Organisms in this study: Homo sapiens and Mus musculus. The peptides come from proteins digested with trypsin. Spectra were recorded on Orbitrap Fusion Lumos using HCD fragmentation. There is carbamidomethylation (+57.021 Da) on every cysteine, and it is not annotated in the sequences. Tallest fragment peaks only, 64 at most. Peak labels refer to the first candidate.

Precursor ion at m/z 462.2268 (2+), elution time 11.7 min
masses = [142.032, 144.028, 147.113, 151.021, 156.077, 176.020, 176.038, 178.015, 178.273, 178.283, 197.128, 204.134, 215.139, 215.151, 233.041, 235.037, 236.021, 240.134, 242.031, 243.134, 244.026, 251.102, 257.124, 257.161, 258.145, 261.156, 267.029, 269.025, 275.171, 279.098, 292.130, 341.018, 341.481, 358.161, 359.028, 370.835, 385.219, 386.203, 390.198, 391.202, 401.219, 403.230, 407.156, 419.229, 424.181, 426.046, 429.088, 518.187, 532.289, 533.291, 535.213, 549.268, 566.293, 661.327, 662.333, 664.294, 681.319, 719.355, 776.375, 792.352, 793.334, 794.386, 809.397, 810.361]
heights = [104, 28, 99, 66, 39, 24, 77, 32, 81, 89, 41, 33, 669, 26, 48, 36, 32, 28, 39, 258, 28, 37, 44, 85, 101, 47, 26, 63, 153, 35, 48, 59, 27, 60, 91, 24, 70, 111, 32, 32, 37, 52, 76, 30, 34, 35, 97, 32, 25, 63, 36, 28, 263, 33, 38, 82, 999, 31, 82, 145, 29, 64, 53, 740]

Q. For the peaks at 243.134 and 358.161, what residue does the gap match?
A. The match is aspartate (D): gap 115.027, residue mass 115.027.

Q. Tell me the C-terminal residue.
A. The residue is lysine (K).

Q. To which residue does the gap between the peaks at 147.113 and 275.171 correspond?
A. Observed 128.058, residue mass 128.059, matched to glutamine (Q).

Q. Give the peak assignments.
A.
- 147.113: y1 +K
- 275.171: y2 +Q
- 403.230: y3 +Q
- 566.293: y4 +Y
- 681.319: y5 +D
- 810.361: y6 +E
- 243.134: b2 +LE
- 358.161: b3 +D
- 257.161: y2-H2O
- 258.145: y2-NH3
- 385.219: y3-H2O
- 386.203: y3-NH3
- 549.268: y4-NH3
- 664.294: y5-NH3
- 792.352: y6-H2O
- 793.334: y6-NH3
- 215.139: a2
- 251.102: internal-DY-CO
- 257.124: internal-QQ
- 279.098: internal-DY
- 292.130: internal-YQ
- 407.156: internal-DYQ
- 535.213: internal-DYQQ

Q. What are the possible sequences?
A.
1. LEDYQQK: 99%
Probably mixed in: IFRDEGGK [z=2] - y2 204.134, y3 261.156, y4 390.198, b4 532.289, b5 661.327